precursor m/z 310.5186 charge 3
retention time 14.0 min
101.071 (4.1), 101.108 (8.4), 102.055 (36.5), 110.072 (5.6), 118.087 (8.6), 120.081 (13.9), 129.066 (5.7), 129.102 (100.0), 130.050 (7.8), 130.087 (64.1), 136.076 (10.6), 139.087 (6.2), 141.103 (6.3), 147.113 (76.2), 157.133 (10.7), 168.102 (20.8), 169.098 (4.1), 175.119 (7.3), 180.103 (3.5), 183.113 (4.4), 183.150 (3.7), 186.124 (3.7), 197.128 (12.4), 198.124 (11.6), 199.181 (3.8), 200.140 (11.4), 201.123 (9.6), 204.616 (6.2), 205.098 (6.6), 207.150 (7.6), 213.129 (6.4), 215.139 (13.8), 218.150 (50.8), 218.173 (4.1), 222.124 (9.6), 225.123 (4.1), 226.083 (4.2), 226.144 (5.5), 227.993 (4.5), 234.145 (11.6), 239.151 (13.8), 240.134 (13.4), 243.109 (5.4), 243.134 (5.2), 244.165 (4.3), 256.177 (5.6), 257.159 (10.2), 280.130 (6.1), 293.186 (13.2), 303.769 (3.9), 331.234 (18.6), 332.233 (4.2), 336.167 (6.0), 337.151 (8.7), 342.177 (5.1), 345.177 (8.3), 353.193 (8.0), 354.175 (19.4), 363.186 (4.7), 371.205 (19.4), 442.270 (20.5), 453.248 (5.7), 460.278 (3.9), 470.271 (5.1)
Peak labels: 101.071 = immonium Q, 101.108 = a1, 102.055 = immonium E, 120.081 = b2-H2O(2+), 129.102 = y1-H2O, 130.087 = y1-NH3, 147.113 = y1, 200.140 = y2-H2O, 201.123 = y2-NH3, 215.139 = EL-CO internal, 218.150 = y2, 225.123 = EL-H2O internal, 239.151 = b2-H2O, 240.134 = b2-NH3, 243.109 = QN internal, 243.134 = EL internal, 257.159 = b2, 331.234 = y3, 342.177 = QNV internal, 353.193 = b3-H2O, 354.175 = b3-NH3, 371.205 = b3, 442.270 = y4-H2O, 453.248 = b4-NH3, 460.278 = y4, 470.271 = b4
Sequences that fit:
1) KQNVELAK (prob. 99%)
Precursor error: -0.2 ppm
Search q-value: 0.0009
Protein: Large ribosomal subunit protein uL4 (RpL4, P09180)
Taxon: Drosophila melanogaster
Precursor neutral mass: 928.534 Da
Order not shown by the fragments: K1-Q2

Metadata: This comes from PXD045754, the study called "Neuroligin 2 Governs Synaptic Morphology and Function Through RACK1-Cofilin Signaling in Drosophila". The material is from Drosophila melanogaster. Experimental condition: extract: affinity pull-down. enzyme=trypsin. Measured on Q Exactive (HCD).